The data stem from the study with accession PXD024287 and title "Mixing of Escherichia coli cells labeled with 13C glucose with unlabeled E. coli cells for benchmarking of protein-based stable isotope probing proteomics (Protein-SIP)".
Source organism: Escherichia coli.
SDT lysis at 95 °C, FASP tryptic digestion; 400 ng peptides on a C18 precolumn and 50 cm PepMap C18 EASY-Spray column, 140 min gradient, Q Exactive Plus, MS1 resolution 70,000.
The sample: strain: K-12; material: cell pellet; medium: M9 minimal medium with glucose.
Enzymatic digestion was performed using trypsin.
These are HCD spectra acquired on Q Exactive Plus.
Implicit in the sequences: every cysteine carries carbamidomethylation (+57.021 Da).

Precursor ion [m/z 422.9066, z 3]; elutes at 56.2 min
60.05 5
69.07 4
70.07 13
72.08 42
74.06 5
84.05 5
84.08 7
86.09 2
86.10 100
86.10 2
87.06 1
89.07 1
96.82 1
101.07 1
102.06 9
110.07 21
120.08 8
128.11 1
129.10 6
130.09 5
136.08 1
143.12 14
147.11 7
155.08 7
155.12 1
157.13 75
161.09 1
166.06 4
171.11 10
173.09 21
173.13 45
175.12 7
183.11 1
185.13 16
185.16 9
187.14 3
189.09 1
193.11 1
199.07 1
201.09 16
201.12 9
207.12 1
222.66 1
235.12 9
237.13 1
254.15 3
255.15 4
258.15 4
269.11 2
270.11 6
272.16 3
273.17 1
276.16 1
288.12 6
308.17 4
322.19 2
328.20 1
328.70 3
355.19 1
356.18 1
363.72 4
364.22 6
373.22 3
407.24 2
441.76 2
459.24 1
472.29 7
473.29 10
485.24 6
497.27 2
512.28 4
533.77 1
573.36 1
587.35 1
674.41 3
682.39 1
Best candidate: AIAESIGIHVEK (high)
Mods: none | Chemical formula: C56H95N15O18 | Precursor error: +0.0 ppm | Explained intensity: 75% | Backbone bonds with an ion: 6 of 11 | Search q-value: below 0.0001 | From protein: Lysine--tRNA ligase (lysS, P0A8N3) | Precursor neutral mass: 1265.698 Da | Order not fixed by the main ion series: A1-I2, A3-E4, S5-I6, G7-I8, H9-V10
Annotation: [(147.11, "y1"), (74.06, "y1^2"), (276.16, "y2"), (512.28, "y4"), (682.39, "y6"), (441.76, "y8^2"), (185.13, "b2"), (129.10, "y1-H2O"), (130.09, "y1-NH3"), (258.15, "y2-H2O"), (497.27, "y9-H2O^2"), (157.13, "a2"), (143.12, "int IG-CO"), (171.11, "int IG"), (173.09, "int AE-CO"), (173.13, "int SI-CO"), (183.11, "int SI-H2O"), (201.09, "int AE"), (201.12, "int SI"), (237.13, "int HV"), (270.11, "int AES-H2O"), (288.12, "int AES"), (308.17, "int GIH"), (407.24, "int GIHV"), (60.05, "imm. S"), (72.08, "imm. V"), (84.05, "imm. E-H2O"), (84.08, "imm. K-NH3"), (86.10, "imm. L/I"), (102.06, "imm. E"), (110.07, "imm. H")]